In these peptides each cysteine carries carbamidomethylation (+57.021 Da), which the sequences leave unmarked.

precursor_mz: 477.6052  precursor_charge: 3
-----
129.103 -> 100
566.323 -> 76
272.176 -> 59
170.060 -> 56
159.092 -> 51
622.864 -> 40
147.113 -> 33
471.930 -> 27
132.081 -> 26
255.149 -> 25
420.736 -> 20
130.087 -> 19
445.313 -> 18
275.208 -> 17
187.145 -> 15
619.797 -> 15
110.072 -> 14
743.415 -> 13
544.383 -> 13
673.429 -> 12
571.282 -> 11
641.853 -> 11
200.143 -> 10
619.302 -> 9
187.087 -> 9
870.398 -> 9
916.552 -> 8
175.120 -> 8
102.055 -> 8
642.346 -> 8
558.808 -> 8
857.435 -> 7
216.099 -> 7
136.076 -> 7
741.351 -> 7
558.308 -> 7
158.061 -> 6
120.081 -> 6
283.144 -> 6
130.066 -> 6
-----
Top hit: WISQDKEVAVKK - very strong
Chemical formula: C65H107N17O19; Calculated mass: 1429.7929 Da; Precursor error: +0.6 ppm; Matched intensity: 62%; Protein: Mitogen-activated protein kinase kinase kinase 20 (Map3k20, Q9ESL4); Protein positions: 35-46; Species: Mus musculus; Precursor neutral mass: 1429.794 Da; Order not shown by the fragments: S3-Q4, D5-K6, A9-V10
Peak annotations:
102.055: E immonium
129.103: y1-H2O
130.087: y1-NH3
147.113: y1
159.092: W immonium
216.099: SQ internal
272.176: a2
275.208: y2
445.313: y4
471.930: prec-NH3+++
544.383: y5
566.323: y10++
622.864: y11++
673.429: y6
741.351: b6-NH3
870.398: b7-NH3
916.552: y8

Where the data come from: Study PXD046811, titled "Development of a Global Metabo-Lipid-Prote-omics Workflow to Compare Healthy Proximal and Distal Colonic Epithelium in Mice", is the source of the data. The sample derives from Mus musculus. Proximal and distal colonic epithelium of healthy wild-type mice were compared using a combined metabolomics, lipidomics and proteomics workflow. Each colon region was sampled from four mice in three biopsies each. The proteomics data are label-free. Experimental condition: genotype: wild type; health: healthy. The sample was digested using trypsin. Mass spectrometer: Q Exactive HF-X. Fragmentation method: HCD.